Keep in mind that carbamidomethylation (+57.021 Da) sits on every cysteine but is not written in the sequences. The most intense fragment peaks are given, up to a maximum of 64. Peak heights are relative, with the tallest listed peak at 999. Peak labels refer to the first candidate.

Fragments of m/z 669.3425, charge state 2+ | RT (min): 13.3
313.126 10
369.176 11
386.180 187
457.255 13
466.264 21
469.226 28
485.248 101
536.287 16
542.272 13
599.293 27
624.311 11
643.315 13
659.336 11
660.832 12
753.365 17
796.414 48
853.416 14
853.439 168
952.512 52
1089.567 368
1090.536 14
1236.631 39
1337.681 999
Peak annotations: 386.180 b3, 457.255 a4, 466.264 y4, 485.248 b4, 536.287 y11-H2O^2, 542.272 b5, 599.293 b6, 660.832 prec-NH3^2, 753.365 b8-H2O, 796.414 y8, 853.439 y9, 952.512 y10, 1089.567 y11, 1236.631 y12, 1337.681 prec
Plausible peptides:
* TFHVGGTATTAFK 0.99
Modified residues: none; Chemical formula: C61H92N16O18; Calculated mass: 1336.6776 Da; Precursor error: -5.3 ppm; Explained intensity: 95%; Bonds covered: 7 of 12; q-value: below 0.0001; Protein match: DNA-directed RNA polymerase subunit beta' (rpoC, B2UQY1); Position in protein: 936-948; Taxon: Akkermansia muciniphila; Order taken from the database: T7-T9, T10-K13

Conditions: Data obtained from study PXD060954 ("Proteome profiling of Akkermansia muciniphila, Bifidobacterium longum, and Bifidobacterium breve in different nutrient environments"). The biological source of the sample is Akkermansia muciniphila ATCC BAA-835. Recorded for this sample: strain: ATCC BAA-835; treatment: monoculture; medium: BHI base medium; material: cell pellet; time: 24 h. Protein cleavage by trypsin. Instrument = timsTOF Pro.